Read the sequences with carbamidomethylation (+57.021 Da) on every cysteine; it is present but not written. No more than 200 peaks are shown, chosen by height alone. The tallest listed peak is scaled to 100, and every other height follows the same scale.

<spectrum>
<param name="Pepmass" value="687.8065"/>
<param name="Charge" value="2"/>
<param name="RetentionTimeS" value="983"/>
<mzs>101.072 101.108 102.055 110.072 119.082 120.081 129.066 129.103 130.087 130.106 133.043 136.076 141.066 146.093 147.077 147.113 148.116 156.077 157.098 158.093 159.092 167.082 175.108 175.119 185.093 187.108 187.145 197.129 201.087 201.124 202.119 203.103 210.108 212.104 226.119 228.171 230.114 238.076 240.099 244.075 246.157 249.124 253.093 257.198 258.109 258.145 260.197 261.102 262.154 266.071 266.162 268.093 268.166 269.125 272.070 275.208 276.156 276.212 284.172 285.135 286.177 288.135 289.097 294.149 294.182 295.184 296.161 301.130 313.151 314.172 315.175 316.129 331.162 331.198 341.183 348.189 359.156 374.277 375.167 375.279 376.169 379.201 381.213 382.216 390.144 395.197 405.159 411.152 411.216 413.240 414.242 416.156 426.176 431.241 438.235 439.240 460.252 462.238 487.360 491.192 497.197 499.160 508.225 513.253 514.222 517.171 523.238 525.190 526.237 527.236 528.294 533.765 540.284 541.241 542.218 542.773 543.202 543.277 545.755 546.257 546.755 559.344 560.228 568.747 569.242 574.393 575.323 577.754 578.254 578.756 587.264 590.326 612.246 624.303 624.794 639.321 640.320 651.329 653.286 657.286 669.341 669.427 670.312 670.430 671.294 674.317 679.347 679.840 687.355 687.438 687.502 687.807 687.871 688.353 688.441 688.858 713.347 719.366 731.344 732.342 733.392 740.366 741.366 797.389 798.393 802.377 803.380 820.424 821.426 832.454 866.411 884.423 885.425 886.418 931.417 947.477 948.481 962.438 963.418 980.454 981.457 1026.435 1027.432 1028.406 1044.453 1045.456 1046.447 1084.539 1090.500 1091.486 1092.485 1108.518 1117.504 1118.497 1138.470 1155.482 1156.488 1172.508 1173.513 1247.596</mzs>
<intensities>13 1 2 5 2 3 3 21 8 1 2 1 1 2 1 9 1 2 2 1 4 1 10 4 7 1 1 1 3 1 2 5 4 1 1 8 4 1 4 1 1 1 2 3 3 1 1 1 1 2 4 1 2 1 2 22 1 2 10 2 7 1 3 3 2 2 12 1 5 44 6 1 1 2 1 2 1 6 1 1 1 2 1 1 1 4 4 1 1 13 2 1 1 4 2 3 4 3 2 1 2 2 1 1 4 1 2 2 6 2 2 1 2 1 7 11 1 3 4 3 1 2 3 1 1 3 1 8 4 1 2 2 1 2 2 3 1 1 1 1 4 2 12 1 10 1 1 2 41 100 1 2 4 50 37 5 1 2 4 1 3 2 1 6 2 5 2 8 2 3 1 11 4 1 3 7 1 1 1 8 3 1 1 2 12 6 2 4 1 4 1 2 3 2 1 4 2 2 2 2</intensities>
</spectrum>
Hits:
  TTQCSGTIMTM(ox)K	fairly high
  TTQCSGTIM(ox)TMK	very low
The doubt is over which residue is modified.
Chemical formula: C53H95N15O21S3
Calculated mass: 1373.5989 Da
Explained intensity: 24%
Bonds covered: 10 of 11
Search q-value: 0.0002
From protein: EGF and laminin G domain-containing protein-like (LOC116295432, A0A6P8HRT5)
Residues: 889-900
Precursor neutral mass: 1373.598 Da
Assigned peaks, assuming the first: 101.07 immonium Q; 101.11 immonium K; 129.10 y1-18; 130.09 y1-17; 130.11 y1-18 iso1; 133.04 immonium C(cam); 147.11 y1; 148.12 y1 iso1; 175.11 a2; 185.09 b2-18; 203.10 b2; 294.15 y2; 313.15 b3-18; 331.16 b3; 331.20 y3-64; 390.14 int TQC; 395.20 y3; 462.24 y4-64; 491.19 b4; 508.23 y4-18; 514.22 y9-17^2; 526.24 y4; 527.24 y4 iso1; 575.32 y5-64; 577.75 y10-18^2; 578.25 y10-18^2 iso1; 578.76 y10-18^2 iso2; 639.32 y5; 640.32 y5 iso1; 687.81 precursor^2; 733.39 y7-64; 740.37 y6; 741.37 y6 iso1; 797.39 y7; 798.39 y7 iso1; 820.42 y8-64; 821.43 y8-64 iso1; 866.41 y8-18; 884.42 y8; 885.43 y8 iso1; 980.45 y9-64; 981.46 y9-64 iso1; 1026.44 y9-18; 1027.43 y9-17; 1044.45 y9; 1045.46 y9 iso1; 1108.52 y10-64; 1155.48 y10-17; 1156.49 y10-17 iso1; 1172.51 y10; 1173.51 y10 iso1

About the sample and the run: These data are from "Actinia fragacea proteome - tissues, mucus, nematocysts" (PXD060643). organism=Actinia fragacea. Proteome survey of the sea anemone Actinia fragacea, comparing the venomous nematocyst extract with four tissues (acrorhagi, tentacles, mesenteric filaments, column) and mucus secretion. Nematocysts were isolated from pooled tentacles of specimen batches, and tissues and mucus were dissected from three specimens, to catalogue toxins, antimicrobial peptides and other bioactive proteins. Sample details: extract: SDT buffer protein extract, trypsin digest. The peptides result from digestion with trypsin. MS2 spectra: HCD, acquired on Q Exactive HF.